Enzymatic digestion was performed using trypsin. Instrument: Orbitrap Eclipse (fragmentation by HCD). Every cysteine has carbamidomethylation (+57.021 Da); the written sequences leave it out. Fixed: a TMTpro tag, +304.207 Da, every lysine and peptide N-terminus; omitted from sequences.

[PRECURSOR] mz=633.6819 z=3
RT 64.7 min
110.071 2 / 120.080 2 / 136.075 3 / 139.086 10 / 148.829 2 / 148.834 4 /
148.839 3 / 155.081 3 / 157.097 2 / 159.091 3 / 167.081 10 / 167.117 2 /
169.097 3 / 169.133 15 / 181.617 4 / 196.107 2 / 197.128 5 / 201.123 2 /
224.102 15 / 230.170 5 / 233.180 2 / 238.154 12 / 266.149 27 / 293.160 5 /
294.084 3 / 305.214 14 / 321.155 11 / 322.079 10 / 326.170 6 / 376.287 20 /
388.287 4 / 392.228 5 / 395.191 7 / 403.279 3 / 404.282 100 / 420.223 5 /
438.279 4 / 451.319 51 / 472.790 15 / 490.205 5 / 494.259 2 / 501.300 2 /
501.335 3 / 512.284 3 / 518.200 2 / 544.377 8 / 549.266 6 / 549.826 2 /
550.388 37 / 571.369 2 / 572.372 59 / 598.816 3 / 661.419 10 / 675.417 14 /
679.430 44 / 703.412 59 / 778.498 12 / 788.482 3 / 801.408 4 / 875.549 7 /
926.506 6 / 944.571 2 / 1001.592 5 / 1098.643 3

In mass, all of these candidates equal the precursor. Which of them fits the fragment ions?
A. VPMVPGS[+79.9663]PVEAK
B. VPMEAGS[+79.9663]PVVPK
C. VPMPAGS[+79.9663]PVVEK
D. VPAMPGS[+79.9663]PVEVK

Answer: D

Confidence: 99%
Ion assignments: 155.081 internal PG, 169.097 internal PA, 169.133 internal PV-CO, 197.128 internal PV, 305.214 intact tag, 322.079 internal PGS[+79.9663], 326.170 internal PVE, 376.287 a1, 404.282 b1, 438.279 y5 2+, 451.319 y1, 472.790 y6-H3PO4 2+, 501.300 y7-H3PO4 2+, 501.335 b2, 518.200 internal PGS[+79.9663]PV, 544.377 a3, 549.826 y8-H3PO4 2+, 550.388 y2, 572.372 b3, 598.816 y8 2+, 661.419 y3-H2O, 675.417 a4, 679.430 y3, 703.412 b4, 778.498 y4, 875.549 y5, 926.506 b7-H3PO4, 944.571 y6-H3PO4, 1001.592 y7-H3PO4, 1098.643 y8-H3PO4